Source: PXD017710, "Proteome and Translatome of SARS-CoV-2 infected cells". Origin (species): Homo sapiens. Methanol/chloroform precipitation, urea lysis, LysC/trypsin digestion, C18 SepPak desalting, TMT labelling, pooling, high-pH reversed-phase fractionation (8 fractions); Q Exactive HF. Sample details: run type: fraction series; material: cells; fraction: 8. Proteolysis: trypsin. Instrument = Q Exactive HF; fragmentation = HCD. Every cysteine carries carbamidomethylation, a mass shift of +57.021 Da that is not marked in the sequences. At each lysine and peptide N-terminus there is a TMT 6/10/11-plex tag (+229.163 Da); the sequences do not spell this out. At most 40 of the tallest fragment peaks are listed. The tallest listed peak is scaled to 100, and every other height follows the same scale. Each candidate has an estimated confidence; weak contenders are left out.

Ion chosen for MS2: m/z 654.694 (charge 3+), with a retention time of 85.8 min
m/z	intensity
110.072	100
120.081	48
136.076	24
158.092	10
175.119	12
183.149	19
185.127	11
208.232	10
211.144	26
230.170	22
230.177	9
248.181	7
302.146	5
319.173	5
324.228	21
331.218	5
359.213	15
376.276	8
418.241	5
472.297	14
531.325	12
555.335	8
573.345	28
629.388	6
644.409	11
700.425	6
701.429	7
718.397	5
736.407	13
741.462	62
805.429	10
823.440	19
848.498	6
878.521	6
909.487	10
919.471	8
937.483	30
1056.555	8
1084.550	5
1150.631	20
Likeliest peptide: ELTYSNFHPLLVSGR, very high
Mods: only the fixed ones | Share of listed intensity explained: 86% | Bond coverage: 13 of 14 | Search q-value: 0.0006 | Species: Homo sapiens | Measured neutral mass: 1961.060 Da
Peaks accounted for:
imm(H)	110.072
y7	741.462
imm(F)	120.081
b6	937.483
b3	573.345
int(PL)	211.144
imm(Y)	136.076
cleaved tag	230.170
int(PLL)	324.228
b5	823.440
int(PL-CO)	183.149
b1	359.213
b2	472.297
b4	736.407
y5	531.325
y1	175.119
y6	644.409
a6	909.487
y1-NH3	158.092
b5-H2O	805.429
b6-H2O	919.471
a7	1056.555
b3-H2O	555.335
y8	878.521
b7	1084.550
b4-H2O	718.397
y4	418.241
y3-NH3	302.146
y3	319.173
a1	331.218